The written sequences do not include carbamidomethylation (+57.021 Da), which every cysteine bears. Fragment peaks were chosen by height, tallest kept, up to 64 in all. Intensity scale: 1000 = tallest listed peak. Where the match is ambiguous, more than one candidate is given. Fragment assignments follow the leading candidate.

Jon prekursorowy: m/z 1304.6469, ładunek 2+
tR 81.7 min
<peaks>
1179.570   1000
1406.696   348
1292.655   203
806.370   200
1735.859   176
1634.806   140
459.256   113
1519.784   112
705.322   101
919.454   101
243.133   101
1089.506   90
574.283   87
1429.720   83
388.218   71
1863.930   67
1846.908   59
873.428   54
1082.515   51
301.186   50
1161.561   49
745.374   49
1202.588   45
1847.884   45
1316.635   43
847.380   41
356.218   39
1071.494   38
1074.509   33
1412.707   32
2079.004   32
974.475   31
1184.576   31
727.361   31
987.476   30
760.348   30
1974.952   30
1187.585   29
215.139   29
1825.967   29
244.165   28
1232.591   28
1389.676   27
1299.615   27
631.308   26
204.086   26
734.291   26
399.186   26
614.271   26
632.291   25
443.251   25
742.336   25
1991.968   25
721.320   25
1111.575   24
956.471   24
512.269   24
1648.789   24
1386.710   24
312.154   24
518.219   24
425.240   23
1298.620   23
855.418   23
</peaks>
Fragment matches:
215.139	a2
243.133	b2
244.165	y2
301.186	y3
356.218	b3
388.218	y4
425.240	b4-18
443.251	b4
459.256	y5
512.269	b5-18
574.283	y6
705.322	y7
721.320	PYLTMD internal
727.361	b7-18
745.374	b7
806.370	y8
855.418	b8-18
873.428	b8
919.454	y9
956.471	b9-18
974.475	b9
987.476	y18-18(2+)
1071.494	b10-18
1074.509	y20-18(2+)
1082.515	y10
1089.506	b10
1161.561	y11-18
1179.570	y11
1184.576	b11-18
1202.588	b11
1292.655	y12
1298.620	b12-18
1299.615	b12-17
1316.635	b12
1389.676	y13-17
1406.696	y13
1429.720	b13
1519.784	y14
1634.806	y15
1735.859	y16
1863.930	y17
1974.952	y18-17
1991.968	y18
2079.004	y19
Candidates, best first:
1) IELSSSQQTDINLPYLTMDASGPK (99%)
Modified residues: none
Calculated mass: 2607.2738 Da
Protein's organism: Nasonia vitripennis
Stretches of unproven order: I1-E2, P23-K24

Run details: The biological source of the sample is Nasonia vitripennis. Protein cleavage by trypsin. Analysis was carried out on Q Exactive HF.